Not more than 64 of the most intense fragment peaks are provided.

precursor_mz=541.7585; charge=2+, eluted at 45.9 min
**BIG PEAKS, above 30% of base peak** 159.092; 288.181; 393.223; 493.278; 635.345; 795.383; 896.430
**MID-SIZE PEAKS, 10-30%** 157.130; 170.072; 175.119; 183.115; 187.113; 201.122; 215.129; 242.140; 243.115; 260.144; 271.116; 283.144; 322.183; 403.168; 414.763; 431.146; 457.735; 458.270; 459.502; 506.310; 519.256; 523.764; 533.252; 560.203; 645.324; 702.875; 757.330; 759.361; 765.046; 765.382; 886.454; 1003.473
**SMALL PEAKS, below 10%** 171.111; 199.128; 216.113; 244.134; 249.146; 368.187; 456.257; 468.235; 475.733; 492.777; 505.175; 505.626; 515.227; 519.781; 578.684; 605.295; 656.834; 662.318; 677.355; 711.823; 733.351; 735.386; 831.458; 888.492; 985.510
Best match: WTC(cam)ELAFR (near certain, 99%)
Modifications: carbamidomethylation on C3; Calculated mass: 1081.5015 Da; Mass error: +0.9 ppm; Intensity explained: 38%; Cleavages seen: 7 of 7; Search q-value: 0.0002; Precursor neutral mass: 1081.502 Da; Order not fixed by the main ion series: none
Assignments:
159.092	immonium W
175.119	y(1)
260.144	a(2)
322.183	y(2)
393.223	y(3)
403.168	internal C(cam)EL
506.310	y(4)
533.252	prec-NH3^2+
635.345	y(5)
795.383	y(6)
896.430	y(7)

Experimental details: Sample: Toxoplasma gondii ME49. Proximity-labelling proteomics in Toxoplasma gondii to map protein neighbourhoods of the inner conoid. CF5-TurboID samples were compared with cytosolic TurboID controls, and N- and C-terminal ICAT TurboID fusions were compared with matching controls, with two to three biological replicates each. Sample conditions: extract: streptavidin enrichment of biotinylated proteins, in-gel tryptic digest. The sample was digested using trypsin.